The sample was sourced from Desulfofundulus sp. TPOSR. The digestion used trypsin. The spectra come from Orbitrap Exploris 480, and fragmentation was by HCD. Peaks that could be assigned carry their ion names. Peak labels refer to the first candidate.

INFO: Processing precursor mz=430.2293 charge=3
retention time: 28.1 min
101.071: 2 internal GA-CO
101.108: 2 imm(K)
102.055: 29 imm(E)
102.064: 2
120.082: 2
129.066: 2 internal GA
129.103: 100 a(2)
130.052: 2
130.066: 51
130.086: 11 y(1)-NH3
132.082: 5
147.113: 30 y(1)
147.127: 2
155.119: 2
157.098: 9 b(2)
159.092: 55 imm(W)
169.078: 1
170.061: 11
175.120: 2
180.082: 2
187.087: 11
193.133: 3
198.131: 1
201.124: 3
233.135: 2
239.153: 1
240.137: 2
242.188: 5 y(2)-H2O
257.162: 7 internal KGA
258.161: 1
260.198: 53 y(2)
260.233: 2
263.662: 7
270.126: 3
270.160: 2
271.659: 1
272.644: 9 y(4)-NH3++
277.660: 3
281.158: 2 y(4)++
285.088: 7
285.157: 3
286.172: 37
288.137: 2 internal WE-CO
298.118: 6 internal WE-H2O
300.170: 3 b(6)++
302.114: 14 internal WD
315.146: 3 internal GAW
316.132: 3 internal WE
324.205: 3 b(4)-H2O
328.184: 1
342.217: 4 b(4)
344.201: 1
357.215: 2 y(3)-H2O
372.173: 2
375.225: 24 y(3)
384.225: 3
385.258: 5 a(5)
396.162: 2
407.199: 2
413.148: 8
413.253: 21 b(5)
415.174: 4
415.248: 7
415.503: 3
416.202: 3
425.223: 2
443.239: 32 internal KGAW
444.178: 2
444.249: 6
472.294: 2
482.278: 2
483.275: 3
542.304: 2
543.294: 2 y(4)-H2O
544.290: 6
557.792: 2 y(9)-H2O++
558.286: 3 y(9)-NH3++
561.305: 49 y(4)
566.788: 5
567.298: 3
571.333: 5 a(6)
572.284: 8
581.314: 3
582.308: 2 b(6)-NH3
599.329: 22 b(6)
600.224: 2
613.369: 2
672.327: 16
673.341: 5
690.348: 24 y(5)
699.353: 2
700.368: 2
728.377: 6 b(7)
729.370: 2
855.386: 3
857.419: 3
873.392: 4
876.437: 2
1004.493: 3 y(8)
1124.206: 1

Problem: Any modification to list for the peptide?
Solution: No.

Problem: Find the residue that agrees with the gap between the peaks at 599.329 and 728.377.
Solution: The step is 129.048; glutamate (E) has residue mass 129.043 and matches it.

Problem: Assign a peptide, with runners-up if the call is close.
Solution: GVKGAWEWDLK
Confidence: near certain
Other candidates: n/a

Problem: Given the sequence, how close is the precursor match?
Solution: m/z calculated: 430.2277. Resulting error: +3.8 ppm.

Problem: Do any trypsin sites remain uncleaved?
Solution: It contains 1, located after K3.

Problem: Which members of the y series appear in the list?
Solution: y1, y2, y3, y4, y5 and y8.

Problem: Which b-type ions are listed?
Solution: b2, b4, b5, b6 and b7.